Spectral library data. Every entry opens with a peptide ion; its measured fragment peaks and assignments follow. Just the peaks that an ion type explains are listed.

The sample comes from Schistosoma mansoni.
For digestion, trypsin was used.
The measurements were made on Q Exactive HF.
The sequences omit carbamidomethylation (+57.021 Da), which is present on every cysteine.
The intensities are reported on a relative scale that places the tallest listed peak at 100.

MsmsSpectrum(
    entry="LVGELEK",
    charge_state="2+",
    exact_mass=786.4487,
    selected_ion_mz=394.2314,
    masses=[72.081, 84.081, 86.097, 129.102, 130.086, 147.113, 159.076, 185.164, 187.071, 213.160, 243.134, 258.144, 276.154, 286.139, 300.155, 389.238, 429.198, 575.303, 674.371],
    heights=[38, 11, 100, 12, 5, 10, 2, 42, 5, 6, 5, 8, 7, 3, 7, 13, 3, 43, 9],
    label=["imm(V)", "imm(K-NH3)", "imm(L/I)", "y(1)-H2O", "y(1)-NH3", "y(1)", "internal GE-CO", "a(2)", "internal GE", "b(2)", "internal EL", "y(2)-H2O", "y(2)", "internal VGE", "internal GEL", "y(3)", "internal GELE", "y(5)", "y(6)"]
)
Estimated probability: 98%

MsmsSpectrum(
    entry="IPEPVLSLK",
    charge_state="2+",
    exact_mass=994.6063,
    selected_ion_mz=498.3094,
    masses=[70.065, 72.081, 84.045, 84.081, 86.097, 129.102, 130.086, 147.113, 169.133, 183.149, 197.128, 199.107, 201.123, 211.144, 227.102, 260.196, 310.212, 347.228, 460.313, 656.433, 767.461, 785.474, 882.526],
    heights=[55, 14, 10, 15, 74, 23, 7, 16, 4, 4, 8, 21, 4, 3, 27, 14, 3, 5, 12, 100, 7, 15, 9],
    label=["imm(P)", "imm(V)", "imm(E-H2O)", "imm(K-NH3)", "imm(L/I)", "y(1)-H2O", "y(1)-NH3", "y(1)", "internal PV-CO", "a(2)", "internal PV", "internal PE-CO", "internal LS", "b(2)", "internal PE", "y(2)", "internal PVL", "y(3)", "y(4)", "y(6)", "y(7)-H2O", "y(7)", "y(8)"]
)
Estimated probability: 99%

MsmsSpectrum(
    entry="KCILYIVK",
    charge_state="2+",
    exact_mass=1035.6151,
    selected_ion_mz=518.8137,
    masses=[129.102, 130.086, 136.075, 147.112, 246.181, 678.363, 908.526],
    heights=[44, 18, 100, 23, 9, 11, 15],
    label=["y(1)-H2O", "y(1)-NH3", "imm(Y)", "y(1)", "y(2)", "b(5)", "y(7)"]
)
Estimated probability: 99%

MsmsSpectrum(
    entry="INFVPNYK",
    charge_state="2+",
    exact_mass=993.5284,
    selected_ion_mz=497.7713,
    masses=[72.081, 84.081, 86.097, 87.055, 120.081, 129.102, 130.086, 136.075, 147.113, 200.139, 228.134, 310.175, 375.166, 424.219, 504.244, 521.270, 620.340, 767.406, 881.448],
    heights=[13, 8, 100, 6, 19, 13, 3, 14, 6, 3, 10, 10, 7, 3, 3, 68, 7, 5, 6],
    label=["imm(V)", "imm(K-NH3)", "imm(L/I)", "imm(N)", "imm(F)", "y(1)-H2O", "y(1)-NH3", "imm(Y)", "y(1)", "a(2)", "b(2)", "y(2)", "internal PNY", "y(3)", "y(4)-NH3", "y(4)", "y(5)", "y(6)", "y(7)"]
)
Estimated probability: 99%

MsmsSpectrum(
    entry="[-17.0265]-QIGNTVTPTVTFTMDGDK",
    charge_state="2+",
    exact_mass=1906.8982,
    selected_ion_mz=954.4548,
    masses=[172.071, 197.128, 199.108, 225.122, 255.108, 273.120, 319.161, 396.188, 399.224, 434.188, 479.224, 497.234, 565.230, 578.295, 666.276, 680.325, 697.348, 813.346, 914.391, 1013.465, 1194.548, 1211.558, 1294.589, 1312.606, 1411.665],
    heights=[6, 5, 3, 3, 4, 6, 7, 7, 3, 3, 77, 37, 7, 5, 20, 6, 5, 12, 29, 7, 4, 100, 6, 63, 3],
    label=["internal GN", "a(2)", "internal TP", "b(2)", "internal GNT-H2O", "internal GNT", "y(3)", "b(4)", "internal TVTP", "y(4)", "b(5)-H2O", "b(5)", "y(5)", "b(6)-H2O", "y(6)", "b(7)-NH3", "b(7)", "y(7)", "y(8)", "y(9)", "y(11)-NH3", "y(11)", "y(12)-H2O", "y(12)", "y(13)"]
)
Estimated probability: 99%